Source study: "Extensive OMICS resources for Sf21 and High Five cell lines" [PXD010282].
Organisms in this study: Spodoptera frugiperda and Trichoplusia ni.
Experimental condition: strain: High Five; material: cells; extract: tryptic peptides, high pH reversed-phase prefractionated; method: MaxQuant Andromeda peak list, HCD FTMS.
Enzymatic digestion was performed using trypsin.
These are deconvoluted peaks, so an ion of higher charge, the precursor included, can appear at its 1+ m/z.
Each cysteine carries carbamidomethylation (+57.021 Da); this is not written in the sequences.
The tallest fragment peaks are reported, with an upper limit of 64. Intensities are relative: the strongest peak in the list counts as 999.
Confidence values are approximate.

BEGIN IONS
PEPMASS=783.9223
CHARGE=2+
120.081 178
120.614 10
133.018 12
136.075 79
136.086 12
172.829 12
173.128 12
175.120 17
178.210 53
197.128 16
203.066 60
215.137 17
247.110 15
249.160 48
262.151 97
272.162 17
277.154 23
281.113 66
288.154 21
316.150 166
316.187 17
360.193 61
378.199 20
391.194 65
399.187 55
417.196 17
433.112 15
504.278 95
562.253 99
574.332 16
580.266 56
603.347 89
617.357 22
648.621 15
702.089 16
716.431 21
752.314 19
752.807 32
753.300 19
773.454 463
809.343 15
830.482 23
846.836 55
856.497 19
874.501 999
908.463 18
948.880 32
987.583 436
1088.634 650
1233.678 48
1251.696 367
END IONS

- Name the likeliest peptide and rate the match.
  {"SDIYTITGLVLESR": "99%"}

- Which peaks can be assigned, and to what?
  136.075  immonium Y
175.120  y1
197.128  TI-H2O internal
203.066  b2
215.137  TI internal
249.160  IY-CO internal
262.151  y2
272.162  ITG internal
277.154  IY internal
288.154  a3
316.150  b3
316.187  TIT internal
391.194  y3
504.278  y4
562.253  b5-H2O
580.266  b5
603.347  y5
716.431  y6
773.454  y7
856.497  y8-H2O
874.501  y8
987.583  y9
1088.634  y10
1233.678  y11-H2O
1251.696  y11

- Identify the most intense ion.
  Peak at m/z 874.501, assigned y8: the last 8 residues (TGLVLESR), charge 1+.

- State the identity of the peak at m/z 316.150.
  m/z 316.150 represents b3, namely the first 3 residues (SDI), charge 1+.

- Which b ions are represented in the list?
  b2, b3 and b5.